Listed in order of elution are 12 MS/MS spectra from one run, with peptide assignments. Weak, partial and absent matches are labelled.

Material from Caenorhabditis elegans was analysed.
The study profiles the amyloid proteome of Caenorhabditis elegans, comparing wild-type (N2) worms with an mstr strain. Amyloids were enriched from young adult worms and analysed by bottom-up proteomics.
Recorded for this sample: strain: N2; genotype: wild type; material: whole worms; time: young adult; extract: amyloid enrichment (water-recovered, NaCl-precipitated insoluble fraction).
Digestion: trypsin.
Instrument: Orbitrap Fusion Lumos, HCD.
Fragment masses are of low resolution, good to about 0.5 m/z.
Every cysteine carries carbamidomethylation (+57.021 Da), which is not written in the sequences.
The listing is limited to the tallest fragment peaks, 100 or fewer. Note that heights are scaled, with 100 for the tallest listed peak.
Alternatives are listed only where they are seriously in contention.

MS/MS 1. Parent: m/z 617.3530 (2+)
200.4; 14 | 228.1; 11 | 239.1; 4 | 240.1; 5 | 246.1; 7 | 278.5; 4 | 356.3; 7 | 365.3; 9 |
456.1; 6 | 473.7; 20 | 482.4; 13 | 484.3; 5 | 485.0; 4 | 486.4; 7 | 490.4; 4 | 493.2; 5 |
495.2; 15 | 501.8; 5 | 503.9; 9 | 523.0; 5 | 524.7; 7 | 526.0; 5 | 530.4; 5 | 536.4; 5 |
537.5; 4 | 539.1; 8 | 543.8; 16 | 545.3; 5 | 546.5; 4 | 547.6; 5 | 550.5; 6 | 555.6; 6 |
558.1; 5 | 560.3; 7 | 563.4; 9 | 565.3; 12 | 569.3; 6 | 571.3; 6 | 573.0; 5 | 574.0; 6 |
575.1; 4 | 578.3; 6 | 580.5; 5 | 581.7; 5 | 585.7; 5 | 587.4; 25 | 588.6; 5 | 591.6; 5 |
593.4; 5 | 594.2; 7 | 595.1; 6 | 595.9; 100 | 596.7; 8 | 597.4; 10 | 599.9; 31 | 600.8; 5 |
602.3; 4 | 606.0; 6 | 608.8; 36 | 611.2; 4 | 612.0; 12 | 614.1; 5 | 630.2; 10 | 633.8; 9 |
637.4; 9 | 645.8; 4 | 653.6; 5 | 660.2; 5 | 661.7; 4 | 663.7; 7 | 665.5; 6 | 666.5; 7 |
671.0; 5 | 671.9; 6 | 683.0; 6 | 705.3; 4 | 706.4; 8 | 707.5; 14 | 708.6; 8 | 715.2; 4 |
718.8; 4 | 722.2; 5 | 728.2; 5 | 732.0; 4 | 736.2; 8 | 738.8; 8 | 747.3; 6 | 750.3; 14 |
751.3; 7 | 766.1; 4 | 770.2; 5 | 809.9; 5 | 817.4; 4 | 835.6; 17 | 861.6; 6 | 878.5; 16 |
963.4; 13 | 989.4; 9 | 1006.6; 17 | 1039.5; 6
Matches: {"NIQKITK(carb)SMK": 0.85}
Cleavages seen: 6 of 9
Protein match: F-ATPase gamma subunit (CELE_Y69A2AR.18, Q95XJ0)
Residues: 40-49
Peak labels:
228.1 → b2
356.3 → b3
365.3 → y3
484.3 → b4
503.9 → y8^2
536.4 → y4
597.4 → b5
608.8 → precursor-18^2
637.4 → y5
750.3 → y6
751.3 → y6 iso1
878.5 → y7
1006.6 → y8

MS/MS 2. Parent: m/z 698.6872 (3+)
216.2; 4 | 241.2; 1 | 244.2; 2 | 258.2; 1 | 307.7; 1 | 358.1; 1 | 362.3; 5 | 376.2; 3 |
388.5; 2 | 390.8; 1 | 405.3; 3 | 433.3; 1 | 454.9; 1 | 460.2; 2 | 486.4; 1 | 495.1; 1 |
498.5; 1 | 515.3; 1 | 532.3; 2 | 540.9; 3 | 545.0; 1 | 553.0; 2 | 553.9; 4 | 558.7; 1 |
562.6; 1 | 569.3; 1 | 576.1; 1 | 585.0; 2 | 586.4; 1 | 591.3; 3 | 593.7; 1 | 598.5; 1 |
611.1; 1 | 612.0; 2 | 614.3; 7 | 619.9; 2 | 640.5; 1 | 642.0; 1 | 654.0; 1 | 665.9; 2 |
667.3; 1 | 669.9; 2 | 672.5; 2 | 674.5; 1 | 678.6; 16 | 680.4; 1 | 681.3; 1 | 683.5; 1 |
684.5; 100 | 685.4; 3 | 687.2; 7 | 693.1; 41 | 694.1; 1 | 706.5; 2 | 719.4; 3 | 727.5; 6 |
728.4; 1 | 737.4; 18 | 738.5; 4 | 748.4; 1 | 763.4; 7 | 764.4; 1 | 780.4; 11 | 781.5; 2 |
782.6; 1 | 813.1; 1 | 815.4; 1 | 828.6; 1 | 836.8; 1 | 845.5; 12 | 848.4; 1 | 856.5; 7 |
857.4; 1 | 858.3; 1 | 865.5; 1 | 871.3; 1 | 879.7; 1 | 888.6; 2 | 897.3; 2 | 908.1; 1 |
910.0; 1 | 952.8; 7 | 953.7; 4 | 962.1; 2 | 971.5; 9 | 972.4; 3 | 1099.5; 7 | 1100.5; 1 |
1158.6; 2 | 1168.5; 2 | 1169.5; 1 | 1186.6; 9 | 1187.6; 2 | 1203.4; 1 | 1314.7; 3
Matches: {"TREQVLEDQSKPYDSK(carb)K": 0.85}
Cleavages seen: 8 of 16
Protein match: Myosin-4 (unc-54, P02566)
Residues: 15-31
Peak labels:
405.3 → y3
614.3 → b5
619.9 → y10^2
684.5 → y11^2
693.1 → precursor-18^3
727.5 → b6
728.4 → b6 iso1
763.4 → y6-17
764.4 → y6-17 iso1
780.4 → y6
845.5 → b14^2 or y14-18^2
856.5 → b7
857.4 → b7 iso1
971.5 → b8
972.4 → b8 iso1
1099.5 → b9
1100.5 → b9 iso1
1186.6 → b10
1187.6 → b10 iso1
1314.7 → b11

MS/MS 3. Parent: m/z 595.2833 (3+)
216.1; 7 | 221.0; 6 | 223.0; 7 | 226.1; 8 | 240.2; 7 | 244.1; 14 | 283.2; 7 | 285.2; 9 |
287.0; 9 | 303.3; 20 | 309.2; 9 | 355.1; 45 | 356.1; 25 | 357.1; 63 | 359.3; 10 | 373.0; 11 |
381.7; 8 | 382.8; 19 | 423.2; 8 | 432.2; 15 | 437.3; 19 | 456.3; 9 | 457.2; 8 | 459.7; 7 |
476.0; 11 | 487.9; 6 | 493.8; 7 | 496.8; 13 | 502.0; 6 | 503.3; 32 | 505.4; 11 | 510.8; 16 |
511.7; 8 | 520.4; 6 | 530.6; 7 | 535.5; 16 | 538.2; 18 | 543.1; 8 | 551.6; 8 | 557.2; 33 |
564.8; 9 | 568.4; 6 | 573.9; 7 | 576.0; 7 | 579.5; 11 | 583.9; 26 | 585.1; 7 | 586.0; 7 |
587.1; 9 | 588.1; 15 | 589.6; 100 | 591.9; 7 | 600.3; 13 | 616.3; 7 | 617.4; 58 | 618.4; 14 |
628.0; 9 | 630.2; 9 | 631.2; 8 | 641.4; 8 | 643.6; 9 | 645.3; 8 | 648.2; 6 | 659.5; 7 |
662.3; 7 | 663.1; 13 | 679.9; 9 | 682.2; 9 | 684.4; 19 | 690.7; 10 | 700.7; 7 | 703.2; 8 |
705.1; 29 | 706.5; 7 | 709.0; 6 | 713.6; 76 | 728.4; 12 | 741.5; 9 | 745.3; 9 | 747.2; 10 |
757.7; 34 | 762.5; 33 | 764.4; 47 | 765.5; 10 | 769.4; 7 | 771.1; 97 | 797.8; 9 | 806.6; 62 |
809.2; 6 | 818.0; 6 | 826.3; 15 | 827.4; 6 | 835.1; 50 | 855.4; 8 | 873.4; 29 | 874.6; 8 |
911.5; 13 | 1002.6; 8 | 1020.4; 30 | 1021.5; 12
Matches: {"N(deam)GADTREQFFNAEKR": 0.95}
Cleavages seen: 12 of 14
Protein match: Myosin-4 (unc-54, P02566)
Residues: 1672-1686
Peak labels:
216.1 → a3
226.1 → b3-18
244.1 → b3
285.2 → y2-18
303.3 → y2
359.3 → b4
382.8 → y6^2
432.2 → y3 or a5
437.3 → b8^2
456.3 → y7^2
503.3 → y4
510.8 → b9^2
520.4 → y8^2
557.2 → y14^3
589.6 → precursor-18^3
600.3 → y5-17
616.3 → b6
617.4 → y5
618.4 → y5 iso1
641.4 → b11^2
663.1 → y10^2
713.6 → y11^2
741.5 → b13^2
745.3 → b7
764.4 → y6
765.5 → y6 iso1
771.1 → y12^2
806.6 → y13^2
835.1 → y14^2
855.4 → b8-18
873.4 → b8
874.6 → b8 iso1
911.5 → y7
1020.4 → b9
1021.5 → b9 iso1

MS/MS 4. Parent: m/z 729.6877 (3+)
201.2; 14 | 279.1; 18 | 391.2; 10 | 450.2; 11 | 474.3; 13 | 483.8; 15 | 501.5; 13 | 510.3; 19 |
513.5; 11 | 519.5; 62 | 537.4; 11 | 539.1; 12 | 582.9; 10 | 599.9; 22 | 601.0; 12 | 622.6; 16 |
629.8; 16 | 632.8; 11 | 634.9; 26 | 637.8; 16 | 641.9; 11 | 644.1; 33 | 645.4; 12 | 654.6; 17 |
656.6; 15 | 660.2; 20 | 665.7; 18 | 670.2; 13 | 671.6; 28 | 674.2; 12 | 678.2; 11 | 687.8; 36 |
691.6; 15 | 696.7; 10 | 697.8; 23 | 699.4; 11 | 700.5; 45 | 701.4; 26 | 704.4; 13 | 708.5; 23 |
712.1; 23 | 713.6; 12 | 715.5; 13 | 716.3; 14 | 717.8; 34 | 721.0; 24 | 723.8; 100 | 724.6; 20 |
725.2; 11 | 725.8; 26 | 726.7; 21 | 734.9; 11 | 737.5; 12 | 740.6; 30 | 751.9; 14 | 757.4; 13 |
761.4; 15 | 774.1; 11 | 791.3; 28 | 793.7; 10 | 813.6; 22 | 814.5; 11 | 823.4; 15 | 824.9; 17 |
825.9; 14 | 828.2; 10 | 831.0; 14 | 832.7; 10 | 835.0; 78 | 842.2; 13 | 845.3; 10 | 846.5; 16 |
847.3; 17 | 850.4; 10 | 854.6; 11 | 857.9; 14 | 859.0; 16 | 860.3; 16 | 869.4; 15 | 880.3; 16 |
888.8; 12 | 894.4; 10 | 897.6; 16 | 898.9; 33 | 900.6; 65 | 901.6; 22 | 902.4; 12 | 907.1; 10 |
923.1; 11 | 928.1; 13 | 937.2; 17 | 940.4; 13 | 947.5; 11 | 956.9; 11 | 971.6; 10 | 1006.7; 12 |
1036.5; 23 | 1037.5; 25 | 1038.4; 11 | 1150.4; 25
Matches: {"SSTDKSTGN(deam)SALHSLYSGFAR": 0.60, "SSTDKSTGNSALHSLYSGFAR isolated at M+1": 0.30}
Either deamidation, or the instrument picked a heavier isotope.
Protein match: Aggrecan core protein (CELE_T23E7.2, Q8MXJ1)
Residues: 882-902
Peak labels, assuming the first:
391.2 → b4
450.2 → y4
483.8 → b10^2
537.4 → y5
644.1 → b13^2
687.8 → b14^2
700.5 → y6
701.4 → y6 iso1
723.8 → precursor-18^3
813.6 → y7
814.5 → y7 iso1
835.0 → y16^2
869.4 → b17^2
898.9 → y17^2
900.6 → y8
901.6 → y8 iso1
956.9 → y18^2
971.6 → b19^2
1037.5 → y9 or b11

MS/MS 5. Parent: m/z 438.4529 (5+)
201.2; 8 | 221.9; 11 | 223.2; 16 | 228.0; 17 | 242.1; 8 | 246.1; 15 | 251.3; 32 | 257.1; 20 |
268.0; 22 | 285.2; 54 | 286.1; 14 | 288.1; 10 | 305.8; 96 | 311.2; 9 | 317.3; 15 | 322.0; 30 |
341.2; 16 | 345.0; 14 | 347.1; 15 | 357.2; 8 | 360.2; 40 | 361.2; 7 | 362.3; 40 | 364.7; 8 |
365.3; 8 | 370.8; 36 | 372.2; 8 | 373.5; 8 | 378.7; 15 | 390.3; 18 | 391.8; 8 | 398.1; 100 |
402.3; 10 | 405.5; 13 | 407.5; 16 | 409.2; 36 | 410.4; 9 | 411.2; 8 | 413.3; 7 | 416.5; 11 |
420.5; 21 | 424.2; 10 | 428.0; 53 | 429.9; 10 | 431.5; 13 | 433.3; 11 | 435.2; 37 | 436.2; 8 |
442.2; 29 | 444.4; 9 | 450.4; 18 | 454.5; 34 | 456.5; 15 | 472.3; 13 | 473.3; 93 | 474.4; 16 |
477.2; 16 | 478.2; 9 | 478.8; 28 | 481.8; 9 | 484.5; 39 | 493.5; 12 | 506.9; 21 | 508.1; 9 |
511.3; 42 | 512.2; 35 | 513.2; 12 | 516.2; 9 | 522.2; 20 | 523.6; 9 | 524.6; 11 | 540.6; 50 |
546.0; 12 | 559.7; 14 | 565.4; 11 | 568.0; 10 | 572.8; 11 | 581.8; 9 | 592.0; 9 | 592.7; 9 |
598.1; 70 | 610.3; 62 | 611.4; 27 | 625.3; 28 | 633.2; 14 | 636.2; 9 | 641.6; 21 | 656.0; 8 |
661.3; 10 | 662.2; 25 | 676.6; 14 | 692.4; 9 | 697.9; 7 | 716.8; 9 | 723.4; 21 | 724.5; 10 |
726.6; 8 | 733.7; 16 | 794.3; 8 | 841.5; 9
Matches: {"FHINLLKKN(deam)GDIALHLNAR": 0.90}
Cleavages seen: 11 of 18
Protein match: 32 kDa GBP (lec-2, Q20684)
Residues: 1145-1163
Peak labels:
246.1 → y2
285.2 → b2
305.8 → y5^2
360.2 → y3
361.2 → y3 iso1
362.3 → y6^2
370.8 → b9^3
398.1 → b3 or y7^2
428.0 → b11^3
435.2 → precursor-18^5
454.5 → y8^2
473.3 → y4
474.4 → y4 iso1
484.5 → y13^3
540.6 → y10^2
598.1 → y11^2 or y16^3
610.3 → y5
611.4 → y5 iso1
625.3 → b5
641.6 → b11^2
697.9 → b12^2
723.4 → y6
724.5 → y6 iso1
733.7 → b13^2

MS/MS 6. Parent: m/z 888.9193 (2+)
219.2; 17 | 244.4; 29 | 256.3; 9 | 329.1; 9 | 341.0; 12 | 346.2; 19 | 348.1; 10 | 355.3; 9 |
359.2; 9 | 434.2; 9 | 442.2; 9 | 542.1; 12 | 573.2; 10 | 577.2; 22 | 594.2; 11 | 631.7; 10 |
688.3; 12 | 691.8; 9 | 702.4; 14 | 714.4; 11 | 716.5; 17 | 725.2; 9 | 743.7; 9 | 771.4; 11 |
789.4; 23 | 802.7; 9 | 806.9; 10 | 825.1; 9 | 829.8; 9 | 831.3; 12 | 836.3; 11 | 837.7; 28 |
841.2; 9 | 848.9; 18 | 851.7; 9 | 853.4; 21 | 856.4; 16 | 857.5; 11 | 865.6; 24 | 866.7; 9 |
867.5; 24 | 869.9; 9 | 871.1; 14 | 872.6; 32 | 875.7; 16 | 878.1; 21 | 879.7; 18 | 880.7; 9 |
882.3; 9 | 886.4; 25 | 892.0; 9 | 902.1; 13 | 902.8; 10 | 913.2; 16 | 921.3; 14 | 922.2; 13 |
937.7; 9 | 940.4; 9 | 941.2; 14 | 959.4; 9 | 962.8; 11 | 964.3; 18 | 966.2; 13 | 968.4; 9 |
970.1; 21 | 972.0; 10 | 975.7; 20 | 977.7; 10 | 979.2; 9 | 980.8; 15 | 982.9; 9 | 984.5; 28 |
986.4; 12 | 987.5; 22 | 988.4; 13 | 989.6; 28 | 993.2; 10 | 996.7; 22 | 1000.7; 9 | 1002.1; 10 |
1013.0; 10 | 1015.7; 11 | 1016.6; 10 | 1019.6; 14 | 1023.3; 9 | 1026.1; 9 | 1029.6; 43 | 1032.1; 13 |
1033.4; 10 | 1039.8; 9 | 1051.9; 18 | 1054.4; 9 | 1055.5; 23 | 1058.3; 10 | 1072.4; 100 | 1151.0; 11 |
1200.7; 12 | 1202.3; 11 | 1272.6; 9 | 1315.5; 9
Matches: {"FAENDQPWSENIK(carb)R": 0.90}
Cleavages seen: 8 of 13
Protein match: Vitellogenin-6 (vit-6, P18948)
Residues: 137-150
Peak labels:
219.2 → b2
346.2 → y2
348.1 → b3
434.2 → a4
442.2 → y3-17
573.2 → y4
577.2 → b5
688.3 → b6-17
702.4 → y5
789.4 → y6
1072.4 → y8
1200.7 → y9

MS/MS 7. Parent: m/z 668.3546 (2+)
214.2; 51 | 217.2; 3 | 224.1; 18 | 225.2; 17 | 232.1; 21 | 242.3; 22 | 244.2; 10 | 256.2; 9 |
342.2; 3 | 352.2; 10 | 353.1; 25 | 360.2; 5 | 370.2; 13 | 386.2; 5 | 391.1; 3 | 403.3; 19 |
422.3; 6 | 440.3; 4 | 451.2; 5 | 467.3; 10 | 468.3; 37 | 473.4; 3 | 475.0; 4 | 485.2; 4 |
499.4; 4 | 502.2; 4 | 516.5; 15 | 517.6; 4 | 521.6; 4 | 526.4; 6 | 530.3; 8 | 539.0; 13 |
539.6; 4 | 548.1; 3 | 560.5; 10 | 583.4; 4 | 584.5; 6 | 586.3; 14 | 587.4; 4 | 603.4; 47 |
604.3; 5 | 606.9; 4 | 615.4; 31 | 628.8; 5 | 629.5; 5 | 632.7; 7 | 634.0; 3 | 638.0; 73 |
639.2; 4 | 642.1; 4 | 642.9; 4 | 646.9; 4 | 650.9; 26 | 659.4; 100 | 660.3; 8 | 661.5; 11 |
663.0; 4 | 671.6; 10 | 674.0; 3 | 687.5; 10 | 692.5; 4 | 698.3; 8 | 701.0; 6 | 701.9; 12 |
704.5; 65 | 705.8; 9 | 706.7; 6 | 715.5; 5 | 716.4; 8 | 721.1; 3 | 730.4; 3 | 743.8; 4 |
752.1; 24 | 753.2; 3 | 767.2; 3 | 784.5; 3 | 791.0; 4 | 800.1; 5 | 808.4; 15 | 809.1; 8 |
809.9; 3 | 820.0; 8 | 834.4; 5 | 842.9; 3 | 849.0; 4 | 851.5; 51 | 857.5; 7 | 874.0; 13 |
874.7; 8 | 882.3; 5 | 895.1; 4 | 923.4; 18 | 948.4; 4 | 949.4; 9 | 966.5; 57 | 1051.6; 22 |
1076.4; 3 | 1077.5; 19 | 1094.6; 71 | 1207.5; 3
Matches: {"QLQDFTSLK(carb)GR": 0.85}
Cleavages seen: 8 of 10
Protein match: Myosin-4 (unc-54, P02566)
Residues: 1278-1288
Peak labels:
214.2 → a2
224.1 → b2-18
232.1 → y2
242.3 → b2
342.2 → a3
352.2 → b3-18
353.1 → b3-17 or y6^2
370.2 → b3
386.2 → y3-17
403.3 → y3
467.3 → b4-18
468.3 → b4-17
485.2 → b4
499.4 → y4-17
516.5 → y4
517.6 → y4 iso1
539.0 → y9-18^2
603.4 → y5
604.3 → y5 iso1
615.4 → b5-17
659.4 → precursor-18^2
687.5 → y6-17
704.5 → y6
715.5 → b6-18
716.4 → b6-17
851.5 → y7
966.5 → y8
1094.6 → y9

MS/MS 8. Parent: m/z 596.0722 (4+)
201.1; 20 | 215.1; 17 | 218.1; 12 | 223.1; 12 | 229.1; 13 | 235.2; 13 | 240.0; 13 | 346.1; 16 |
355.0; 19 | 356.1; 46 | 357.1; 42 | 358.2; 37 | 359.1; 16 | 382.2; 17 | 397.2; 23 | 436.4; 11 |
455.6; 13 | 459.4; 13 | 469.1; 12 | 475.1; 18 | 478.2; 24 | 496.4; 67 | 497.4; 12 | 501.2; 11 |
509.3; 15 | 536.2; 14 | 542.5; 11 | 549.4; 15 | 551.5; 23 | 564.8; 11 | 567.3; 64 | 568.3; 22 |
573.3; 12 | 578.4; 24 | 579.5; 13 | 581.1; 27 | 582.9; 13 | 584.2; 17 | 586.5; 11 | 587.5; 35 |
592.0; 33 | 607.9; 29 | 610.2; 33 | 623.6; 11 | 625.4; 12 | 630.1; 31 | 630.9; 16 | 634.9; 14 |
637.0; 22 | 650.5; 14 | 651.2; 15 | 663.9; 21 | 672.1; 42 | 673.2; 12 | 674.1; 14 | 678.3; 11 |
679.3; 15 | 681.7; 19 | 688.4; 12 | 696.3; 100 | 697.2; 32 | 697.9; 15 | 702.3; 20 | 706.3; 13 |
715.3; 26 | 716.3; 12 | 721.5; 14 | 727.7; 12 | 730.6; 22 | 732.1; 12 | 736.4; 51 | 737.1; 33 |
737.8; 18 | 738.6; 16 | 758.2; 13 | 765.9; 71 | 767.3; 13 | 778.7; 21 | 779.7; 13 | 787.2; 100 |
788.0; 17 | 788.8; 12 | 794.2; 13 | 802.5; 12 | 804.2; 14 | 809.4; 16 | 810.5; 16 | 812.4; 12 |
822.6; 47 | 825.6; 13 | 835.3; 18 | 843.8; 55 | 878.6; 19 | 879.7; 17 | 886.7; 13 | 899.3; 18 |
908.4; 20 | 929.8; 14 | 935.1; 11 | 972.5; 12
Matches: {"HGDSVAELTEQLETLQK(carb)LKAK": 0.70, "HGDSVAELTEQLETLQKLK(carb)AK": 0.05}
Same sequence; the site is what is uncertain.
Peak labels, assuming the first:
218.1 → y2
397.2 → b4
459.4 → y4
496.4 → b5
497.4 → b5 iso1
567.3 → b6
568.3 → b6 iso1
592.0 → precursor-18^4
672.1 → y11^2
696.3 → b7
697.2 → b7 iso1
736.4 → y12^2
787.2 → y13^2
809.4 → b8
843.8 → y14^2

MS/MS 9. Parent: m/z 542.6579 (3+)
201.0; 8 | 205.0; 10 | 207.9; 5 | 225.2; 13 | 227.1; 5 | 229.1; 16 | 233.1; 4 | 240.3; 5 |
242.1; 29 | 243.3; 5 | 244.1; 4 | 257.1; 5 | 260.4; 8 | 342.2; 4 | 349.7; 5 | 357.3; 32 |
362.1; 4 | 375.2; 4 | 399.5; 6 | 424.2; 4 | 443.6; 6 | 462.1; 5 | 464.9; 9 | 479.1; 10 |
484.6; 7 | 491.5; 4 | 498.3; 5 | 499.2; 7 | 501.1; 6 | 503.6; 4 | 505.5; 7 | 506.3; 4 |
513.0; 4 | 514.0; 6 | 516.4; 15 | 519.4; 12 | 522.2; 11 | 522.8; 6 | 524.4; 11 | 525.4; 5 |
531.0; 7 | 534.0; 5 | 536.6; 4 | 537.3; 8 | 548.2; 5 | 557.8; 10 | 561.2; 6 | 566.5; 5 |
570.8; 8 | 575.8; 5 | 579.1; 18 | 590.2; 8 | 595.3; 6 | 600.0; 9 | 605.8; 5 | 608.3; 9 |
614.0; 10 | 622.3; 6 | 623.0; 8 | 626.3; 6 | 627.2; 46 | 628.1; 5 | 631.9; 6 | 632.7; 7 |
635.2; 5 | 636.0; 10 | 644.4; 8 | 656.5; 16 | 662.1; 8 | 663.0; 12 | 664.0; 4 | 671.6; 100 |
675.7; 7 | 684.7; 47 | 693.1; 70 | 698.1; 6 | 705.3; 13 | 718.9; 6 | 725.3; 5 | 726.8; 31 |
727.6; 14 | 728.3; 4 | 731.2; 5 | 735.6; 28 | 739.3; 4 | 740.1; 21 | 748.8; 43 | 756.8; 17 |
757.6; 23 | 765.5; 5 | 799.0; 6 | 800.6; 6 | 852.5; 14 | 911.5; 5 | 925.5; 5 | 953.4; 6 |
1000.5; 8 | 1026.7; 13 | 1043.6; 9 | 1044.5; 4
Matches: {"LQDLIDK(carb)LQQKLK": 0.90}
Cleavages seen: 9 of 12
Protein match: Myosin-4 (unc-54, P02566)
Residues: 1873-1885
Peak labels:
225.2 → b2-17
242.1 → b2
260.4 → y2
357.3 → b3
464.9 → y7^2
516.4 → y4
522.2 → y8^2
579.1 → y9^2
644.4 → y5
693.1 → y11^2
757.6 → y6
1026.7 → y8-17
1043.6 → y8
1044.5 → y8 iso1

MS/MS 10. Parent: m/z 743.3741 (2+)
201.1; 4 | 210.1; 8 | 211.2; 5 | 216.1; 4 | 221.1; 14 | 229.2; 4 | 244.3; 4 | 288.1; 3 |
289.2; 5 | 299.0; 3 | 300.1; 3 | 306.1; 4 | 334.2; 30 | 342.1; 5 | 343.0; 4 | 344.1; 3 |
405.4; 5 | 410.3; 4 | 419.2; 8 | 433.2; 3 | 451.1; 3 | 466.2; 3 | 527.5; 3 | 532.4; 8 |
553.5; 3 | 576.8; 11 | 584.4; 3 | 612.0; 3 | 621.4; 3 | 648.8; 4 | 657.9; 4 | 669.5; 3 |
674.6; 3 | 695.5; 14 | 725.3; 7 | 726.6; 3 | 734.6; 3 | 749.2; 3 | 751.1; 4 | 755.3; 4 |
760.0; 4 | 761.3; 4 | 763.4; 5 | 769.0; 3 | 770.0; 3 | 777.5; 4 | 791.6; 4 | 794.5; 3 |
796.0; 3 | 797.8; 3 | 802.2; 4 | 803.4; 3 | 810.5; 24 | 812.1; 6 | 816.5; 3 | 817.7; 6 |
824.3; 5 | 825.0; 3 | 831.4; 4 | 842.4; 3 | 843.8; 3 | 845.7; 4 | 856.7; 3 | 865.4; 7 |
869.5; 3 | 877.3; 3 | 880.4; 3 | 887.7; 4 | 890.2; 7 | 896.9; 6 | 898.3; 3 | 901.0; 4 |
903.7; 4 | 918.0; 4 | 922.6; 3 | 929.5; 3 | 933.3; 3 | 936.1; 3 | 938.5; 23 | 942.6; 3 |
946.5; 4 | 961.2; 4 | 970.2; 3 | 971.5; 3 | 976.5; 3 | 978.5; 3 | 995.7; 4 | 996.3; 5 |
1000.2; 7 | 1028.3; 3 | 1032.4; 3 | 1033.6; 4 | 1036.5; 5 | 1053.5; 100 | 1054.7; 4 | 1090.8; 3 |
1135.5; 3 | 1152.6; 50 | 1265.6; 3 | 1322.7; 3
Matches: {"YGIVN(deam)QDYIMLR": 0.98}
Cleavages seen: 9 of 11
Protein match: Large ribosomal subunit protein uL3 (rpl-3, P50880)
Residues: 320-331
Peak labels:
221.1 → b2
334.2 → b3
419.2 → y3
532.4 → y4
576.8 → y9^2
695.5 → y5
810.5 → y6
938.5 → y7
1036.5 → y8-17
1053.5 → y8
1152.6 → y9
1265.6 → y10
1322.7 → y11

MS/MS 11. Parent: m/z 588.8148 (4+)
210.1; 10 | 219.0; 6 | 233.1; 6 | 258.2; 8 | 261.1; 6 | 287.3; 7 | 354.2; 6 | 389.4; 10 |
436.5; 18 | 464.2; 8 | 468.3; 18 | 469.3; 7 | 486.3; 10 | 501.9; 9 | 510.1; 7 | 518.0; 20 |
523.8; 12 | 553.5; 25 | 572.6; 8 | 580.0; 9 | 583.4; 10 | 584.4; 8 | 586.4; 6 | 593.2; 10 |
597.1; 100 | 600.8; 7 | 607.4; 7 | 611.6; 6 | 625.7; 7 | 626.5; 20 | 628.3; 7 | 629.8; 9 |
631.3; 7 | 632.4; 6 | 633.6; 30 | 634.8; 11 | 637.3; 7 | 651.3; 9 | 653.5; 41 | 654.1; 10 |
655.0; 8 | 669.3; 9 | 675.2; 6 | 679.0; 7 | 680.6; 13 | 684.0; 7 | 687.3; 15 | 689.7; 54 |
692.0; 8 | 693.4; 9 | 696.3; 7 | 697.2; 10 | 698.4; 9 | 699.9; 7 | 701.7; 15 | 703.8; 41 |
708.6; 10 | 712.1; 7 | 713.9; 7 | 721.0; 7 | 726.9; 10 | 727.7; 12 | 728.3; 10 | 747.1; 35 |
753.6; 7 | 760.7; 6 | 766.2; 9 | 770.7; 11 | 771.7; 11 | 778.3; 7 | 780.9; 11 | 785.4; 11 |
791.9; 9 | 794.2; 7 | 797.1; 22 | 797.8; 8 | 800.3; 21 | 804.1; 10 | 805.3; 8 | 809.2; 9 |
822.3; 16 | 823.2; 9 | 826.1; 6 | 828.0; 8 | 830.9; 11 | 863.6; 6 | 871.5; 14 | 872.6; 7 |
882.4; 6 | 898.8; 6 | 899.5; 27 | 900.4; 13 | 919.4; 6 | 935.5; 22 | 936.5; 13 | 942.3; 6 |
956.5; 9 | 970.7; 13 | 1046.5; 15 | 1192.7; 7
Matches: {"LGDVRDGSVFLSAVIDDKAFAR isolated at M+1": 0.99}
Cleavages seen: 10 of 21
Protein match: Multifunctional fusion protein (alh-6, G5EC31)
Residues: 377-398
Peak labels:
258.2 → a3
464.2 → y4
468.3 → y8^2
518.0 → y9^2 or y14^3
523.8 → b10^2
553.5 → y10^2
597.1 → y11^2
653.5 → y12^2
689.7 → y19^3
696.3 → b7-17
726.9 → y13^2
747.1 → y21^3
800.3 → b8
822.3 → y7
871.5 → b17-18^2 or a9
882.4 → b9-17
899.5 → b9
900.4 → b9 iso1
935.5 → y8
936.5 → y8 iso1
1046.5 → b10
1192.7 → y11

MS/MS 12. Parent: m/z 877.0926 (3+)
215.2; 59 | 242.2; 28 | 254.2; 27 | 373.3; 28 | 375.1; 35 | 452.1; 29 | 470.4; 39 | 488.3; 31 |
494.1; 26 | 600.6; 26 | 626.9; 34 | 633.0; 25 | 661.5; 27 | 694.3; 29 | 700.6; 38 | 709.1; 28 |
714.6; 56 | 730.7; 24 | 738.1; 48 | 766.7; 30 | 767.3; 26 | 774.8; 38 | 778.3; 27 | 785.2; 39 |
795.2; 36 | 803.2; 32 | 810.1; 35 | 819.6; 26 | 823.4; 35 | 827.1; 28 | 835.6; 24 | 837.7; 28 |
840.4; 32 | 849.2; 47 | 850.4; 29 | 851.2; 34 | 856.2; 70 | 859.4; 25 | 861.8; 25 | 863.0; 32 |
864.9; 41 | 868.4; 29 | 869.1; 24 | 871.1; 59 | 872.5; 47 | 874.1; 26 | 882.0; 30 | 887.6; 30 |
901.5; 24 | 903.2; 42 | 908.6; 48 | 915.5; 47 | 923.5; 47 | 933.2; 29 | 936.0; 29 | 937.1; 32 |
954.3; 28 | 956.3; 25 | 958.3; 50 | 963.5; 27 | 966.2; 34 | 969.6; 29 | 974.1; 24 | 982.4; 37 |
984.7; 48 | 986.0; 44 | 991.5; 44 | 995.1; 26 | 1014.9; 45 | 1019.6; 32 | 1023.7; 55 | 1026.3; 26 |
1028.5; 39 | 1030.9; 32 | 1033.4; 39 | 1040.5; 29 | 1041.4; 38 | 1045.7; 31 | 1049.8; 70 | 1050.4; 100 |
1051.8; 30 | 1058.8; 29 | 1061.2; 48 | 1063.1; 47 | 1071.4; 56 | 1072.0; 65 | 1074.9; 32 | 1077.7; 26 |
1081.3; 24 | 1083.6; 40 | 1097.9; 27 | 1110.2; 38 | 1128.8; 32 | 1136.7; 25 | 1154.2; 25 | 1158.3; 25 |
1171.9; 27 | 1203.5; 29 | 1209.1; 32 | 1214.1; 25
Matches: {"LTGTDPEATIIGAFAMFDK(carb)KDCGK": 0.15, "LTGTDPEATIIGAFAMFDKK(carb)DCGK": 0.15, "LTGTDPEATIIGAFAMFDKKDCGK(carb)": 0.05}
Same sequence; the site is what is uncertain.
Peak labels, assuming the first:
215.2 → b2
254.2 → b3-18
373.3 → b4
488.3 → b5
694.3 → b14^2
730.7 → y12^2
767.3 → b8-18
778.3 → y6
868.4 → b9-18
869.1 → b17^2
872.5 → y15^2
1040.5 → y8
1072.0 → y19^2